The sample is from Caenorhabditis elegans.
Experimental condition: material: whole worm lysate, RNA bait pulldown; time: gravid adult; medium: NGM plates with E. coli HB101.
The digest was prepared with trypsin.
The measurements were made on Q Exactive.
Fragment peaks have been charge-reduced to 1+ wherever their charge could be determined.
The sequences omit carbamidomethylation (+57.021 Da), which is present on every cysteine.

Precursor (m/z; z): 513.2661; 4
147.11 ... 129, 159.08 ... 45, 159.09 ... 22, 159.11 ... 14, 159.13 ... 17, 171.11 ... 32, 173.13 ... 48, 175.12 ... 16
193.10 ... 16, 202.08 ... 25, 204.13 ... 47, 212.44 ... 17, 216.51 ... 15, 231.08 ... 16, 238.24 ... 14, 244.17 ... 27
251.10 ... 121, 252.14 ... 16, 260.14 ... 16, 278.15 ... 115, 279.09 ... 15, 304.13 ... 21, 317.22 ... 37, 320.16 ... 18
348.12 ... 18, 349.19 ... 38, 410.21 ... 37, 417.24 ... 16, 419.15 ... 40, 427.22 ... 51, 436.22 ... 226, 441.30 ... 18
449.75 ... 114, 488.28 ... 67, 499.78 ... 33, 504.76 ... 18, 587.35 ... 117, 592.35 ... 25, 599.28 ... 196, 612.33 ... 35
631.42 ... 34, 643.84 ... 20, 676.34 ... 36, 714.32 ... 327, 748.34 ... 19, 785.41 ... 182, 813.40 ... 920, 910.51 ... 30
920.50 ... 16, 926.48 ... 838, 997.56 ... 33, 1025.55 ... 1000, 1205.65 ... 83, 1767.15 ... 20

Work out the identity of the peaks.
* 147.11 = y1
* 278.15 = y2
* 349.19 = y3
* 436.22 = y4
* 599.28 = y5
* 714.32 = y6
* 676.34 = b5
* 813.40 = b6
* 926.48 = b7
* 1025.55 = b8
* 612.33 = b10 2+
* 260.14 = y2-H2O
* 504.76 = b8-NH3 2+
* 1205.65 = b10-H2O
* 785.41 = a6
* 997.56 = a8
* 159.08 = int SA
* 251.10 = int YS
* 427.22 = int PTID

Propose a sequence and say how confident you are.
ERIYNHLVPTIDYSAMK
Match confidence: almost certain, 99%
Other contenders: n/a

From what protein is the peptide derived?
Trifunctional enzyme subunit alpha, mitochondrial (ech-1.2, Q9GYT0), residues 440 to 456.

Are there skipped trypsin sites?
Number missed: 1, directly after R2.

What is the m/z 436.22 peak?
m/z: 436.22 | Ion: y4 | Description: the last 4 residues (SAMK), charge 1+